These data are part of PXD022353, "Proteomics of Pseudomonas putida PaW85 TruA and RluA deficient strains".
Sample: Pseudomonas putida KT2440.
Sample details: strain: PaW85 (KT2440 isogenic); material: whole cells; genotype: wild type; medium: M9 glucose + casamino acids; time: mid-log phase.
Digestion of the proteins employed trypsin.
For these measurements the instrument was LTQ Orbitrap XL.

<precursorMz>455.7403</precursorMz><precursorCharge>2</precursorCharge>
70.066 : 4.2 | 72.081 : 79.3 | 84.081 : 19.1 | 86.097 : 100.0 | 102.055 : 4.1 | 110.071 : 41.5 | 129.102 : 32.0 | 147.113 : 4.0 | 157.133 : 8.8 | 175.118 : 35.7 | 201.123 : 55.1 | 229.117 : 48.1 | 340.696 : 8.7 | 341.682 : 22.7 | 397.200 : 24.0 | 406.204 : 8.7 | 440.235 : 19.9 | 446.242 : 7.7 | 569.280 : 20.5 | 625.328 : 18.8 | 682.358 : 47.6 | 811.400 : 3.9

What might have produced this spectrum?
VELEHQR - 0.98

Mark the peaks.
* 175.12 = y1
* 440.24 = y3
* 569.28 = y4
* 682.36 = y5
* 341.68 = y5++
* 811.40 = y6
* 406.20 = y6++
* 229.12 = b2
* 397.20 = y6-H2O++
* 201.12 = a2
* 72.08 = imm. V
* 86.10 = imm. L/I
* 102.06 = imm. E
* 110.07 = imm. H

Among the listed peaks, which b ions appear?
b2.